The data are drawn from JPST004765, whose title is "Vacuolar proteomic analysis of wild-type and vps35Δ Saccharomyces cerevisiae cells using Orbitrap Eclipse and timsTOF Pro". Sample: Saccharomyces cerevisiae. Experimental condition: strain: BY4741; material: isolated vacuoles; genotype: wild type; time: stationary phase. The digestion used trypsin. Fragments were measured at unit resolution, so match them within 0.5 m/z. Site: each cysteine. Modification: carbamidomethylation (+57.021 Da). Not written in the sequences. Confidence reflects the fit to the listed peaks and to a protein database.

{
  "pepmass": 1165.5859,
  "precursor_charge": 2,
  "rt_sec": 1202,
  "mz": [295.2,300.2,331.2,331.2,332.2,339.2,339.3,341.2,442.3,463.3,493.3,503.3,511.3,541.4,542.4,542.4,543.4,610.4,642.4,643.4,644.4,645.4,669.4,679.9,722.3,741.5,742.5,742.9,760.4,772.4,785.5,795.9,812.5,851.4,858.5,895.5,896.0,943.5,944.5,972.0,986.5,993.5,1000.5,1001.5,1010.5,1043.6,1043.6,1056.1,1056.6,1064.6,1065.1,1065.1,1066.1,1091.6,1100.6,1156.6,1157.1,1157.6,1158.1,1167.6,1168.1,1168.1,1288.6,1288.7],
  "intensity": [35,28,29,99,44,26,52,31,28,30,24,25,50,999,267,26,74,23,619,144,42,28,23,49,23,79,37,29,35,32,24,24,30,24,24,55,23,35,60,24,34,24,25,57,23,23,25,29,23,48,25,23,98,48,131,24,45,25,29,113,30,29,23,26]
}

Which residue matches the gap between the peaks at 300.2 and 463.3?
Gap of 163.1 observed, consistent with residue mass 163.1 for tyrosine (Y).

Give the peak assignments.
y3 +QAL 331.2, y5 +PI 541.4, y6 +T 642.4, y7 +V 741.5, y8 +A 812.5, y10 +SS 986.5, y11 +G 1043.6, b3 +VSL 300.2, b4 +Y 463.3, b8 943.5, y5 iso1 542.4, y6 iso1 643.4, y7 iso1 742.5

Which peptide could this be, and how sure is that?
VSLYHNDNSGSIGSSAVTPIQAL
Est. probability: 99%